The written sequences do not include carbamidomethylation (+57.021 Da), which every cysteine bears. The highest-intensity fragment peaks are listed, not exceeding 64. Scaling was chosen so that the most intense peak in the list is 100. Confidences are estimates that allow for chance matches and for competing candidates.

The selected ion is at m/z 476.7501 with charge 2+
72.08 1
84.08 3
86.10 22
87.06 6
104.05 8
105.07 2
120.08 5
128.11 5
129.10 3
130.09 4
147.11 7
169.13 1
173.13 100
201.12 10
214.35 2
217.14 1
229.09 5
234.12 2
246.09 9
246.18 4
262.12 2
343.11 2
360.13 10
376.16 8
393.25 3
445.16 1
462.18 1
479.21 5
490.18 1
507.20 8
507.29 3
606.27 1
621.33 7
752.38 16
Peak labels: 72.08 is imm V; 84.08 is imm K-NH3; 86.10 is imm L/I; 87.06 is imm N; 104.05 is imm M; 120.08 is imm F; 129.10 is y1-H2O; 130.09 is y1-NH3; 147.11 is y1; 173.13 is a2; 201.12 is b2; 229.09 is int. NN; 234.12 is int. NF-CO; 246.09 is int. MN; 246.18 is y2; 262.12 is int. NF; 360.13 is int. MNN; 376.16 is int. NNF; 393.25 is y3; 507.20 is int. MNNF; 507.29 is y4; 621.33 is y5; 752.38 is y6
Possible peptides:
* SIMNNFVK (0.99)
Calculated mass: 951.4848 Da; Precursor mass error: +0.9 ppm; Intensity explained: 91%; Cleavages seen: 6 of 7; Taxon: Dreissena polymorpha

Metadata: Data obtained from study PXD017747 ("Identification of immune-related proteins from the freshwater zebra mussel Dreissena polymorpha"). Species: Dreissena polymorpha. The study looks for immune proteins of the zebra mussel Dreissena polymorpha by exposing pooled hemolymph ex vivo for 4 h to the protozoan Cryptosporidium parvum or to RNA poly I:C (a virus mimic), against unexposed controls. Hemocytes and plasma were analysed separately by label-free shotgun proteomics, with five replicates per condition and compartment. The digest was prepared with trypsin. The instrument in this experiment was Q Exactive HF.